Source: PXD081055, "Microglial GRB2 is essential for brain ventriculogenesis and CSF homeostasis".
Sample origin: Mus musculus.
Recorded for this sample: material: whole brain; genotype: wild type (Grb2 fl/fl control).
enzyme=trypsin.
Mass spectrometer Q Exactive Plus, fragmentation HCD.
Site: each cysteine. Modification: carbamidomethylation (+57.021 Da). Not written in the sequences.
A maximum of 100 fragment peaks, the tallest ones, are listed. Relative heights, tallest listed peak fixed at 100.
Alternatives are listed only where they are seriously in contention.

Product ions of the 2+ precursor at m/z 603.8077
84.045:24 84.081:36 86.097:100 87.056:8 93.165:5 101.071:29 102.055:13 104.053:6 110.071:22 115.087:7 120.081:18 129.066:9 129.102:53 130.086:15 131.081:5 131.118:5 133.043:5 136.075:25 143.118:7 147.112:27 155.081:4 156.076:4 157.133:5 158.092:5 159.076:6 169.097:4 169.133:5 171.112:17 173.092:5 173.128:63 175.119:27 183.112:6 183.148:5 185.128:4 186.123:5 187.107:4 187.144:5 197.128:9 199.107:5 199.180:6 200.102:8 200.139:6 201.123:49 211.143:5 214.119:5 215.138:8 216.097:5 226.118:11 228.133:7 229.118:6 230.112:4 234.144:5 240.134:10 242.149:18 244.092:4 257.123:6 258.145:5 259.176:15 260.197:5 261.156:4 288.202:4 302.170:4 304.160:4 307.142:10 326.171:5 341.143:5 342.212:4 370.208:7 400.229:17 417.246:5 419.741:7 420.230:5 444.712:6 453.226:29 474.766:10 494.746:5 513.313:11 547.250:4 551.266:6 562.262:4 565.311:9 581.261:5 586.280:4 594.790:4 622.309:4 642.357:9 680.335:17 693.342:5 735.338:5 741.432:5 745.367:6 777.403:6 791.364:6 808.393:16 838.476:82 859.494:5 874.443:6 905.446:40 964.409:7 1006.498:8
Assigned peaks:
ion	m/z
Q-NH3 immonium	84.05
L/I immonium	86.10
N immonium	87.06
Q immonium	101.07
Y immonium	136.08
y1-NH3	158.09
a2	173.13
y1	175.12
b2-H2O	183.11
b2	201.12
y2	288.20
b3	302.17
internal-PQD	341.14
y7-NH3^2+	444.71
y7^2+	453.23
y8-H2O^2+	494.75
y4	565.31
y5	680.34
y6-NH3	791.36
y6	808.39
y7	905.45
y8	1006.50
Top candidate: SLTPQDYNLR
ID confidence: firm
Mods: none | Formula: C52H83N15O18 | Cleavages seen: 7 of 9 | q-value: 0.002 | From protein: Protein PRRC1 (Prrc1, Q3UPH1) | Residues: 377-386 | Measured neutral mass: 1205.601 Da | Residues whose order the peaks leave open: S1-L2, Y7-N8